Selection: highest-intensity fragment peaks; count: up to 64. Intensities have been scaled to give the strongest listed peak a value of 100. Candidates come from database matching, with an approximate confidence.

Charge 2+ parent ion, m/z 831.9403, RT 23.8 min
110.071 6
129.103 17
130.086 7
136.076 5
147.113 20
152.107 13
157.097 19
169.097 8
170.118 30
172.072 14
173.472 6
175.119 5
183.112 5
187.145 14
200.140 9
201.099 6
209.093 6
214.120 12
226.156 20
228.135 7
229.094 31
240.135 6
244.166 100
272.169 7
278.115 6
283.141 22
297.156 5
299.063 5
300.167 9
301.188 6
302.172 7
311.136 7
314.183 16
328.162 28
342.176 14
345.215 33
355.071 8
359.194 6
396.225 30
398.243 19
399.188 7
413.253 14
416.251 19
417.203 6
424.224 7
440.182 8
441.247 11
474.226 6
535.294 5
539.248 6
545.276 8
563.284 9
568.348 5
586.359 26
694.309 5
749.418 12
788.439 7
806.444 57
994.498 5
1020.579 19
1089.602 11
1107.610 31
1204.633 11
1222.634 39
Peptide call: VGGNLDSK[hydroxyisobutyryl]GYGIATPK
Match confidence: 90%
Alternatives: none
Modifications: hydroxyisobutyrylation on K8; Chemical formula: C73H119N19O25; Measured neutral mass: 1661.866 Da
What each peak is:
| m/z | ion |
|---|---|
| 147.113 | y1 |
| 244.166 | y2 |
| 345.215 | y3 |
| 416.251 | y4 |
| 586.359 | y6 |
| 749.418 | y7 |
| 806.444 | y8 |
| 1020.579 | y9 |
| 1107.610 | y10 |
| 1222.634 | y11 |
| 157.097 | b2 |
| 214.120 | b3 |
| 328.162 | b4 |
| 441.247 | b5 |
| 130.086 | y1-NH3 |
| 226.156 | y2-H2O |
| 398.243 | y4-H2O |
| 568.348 | y6-H2O |
| 788.439 | y8-H2O |
| 1089.602 | y10-H2O |
| 1204.633 | y11-H2O |
| 311.136 | b4-NH3 |
| 424.224 | b5-NH3 |
| 539.248 | b6-NH3 |
| 129.103 | a2 |
| 300.167 | a4 |
| 413.253 | a5 |
| 172.072 | GN internal |
| 200.140 | NL-CO internal |
| 228.135 | NL internal |
| 229.094 | GGN internal |
| 278.115 | GYG internal |
| 302.172 | SK[hydroxyisobutyryl] internal |
| 342.176 | GGNL internal |
| 359.194 | SK[hydroxyisobutyryl]G internal |
| 136.076 | immonium Y |

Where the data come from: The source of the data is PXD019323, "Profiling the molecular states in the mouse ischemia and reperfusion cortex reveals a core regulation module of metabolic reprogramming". Sample source (organism): Mus musculus. The protease used was trypsin. How were the spectra acquired? On Q Exactive Plus, using HCD.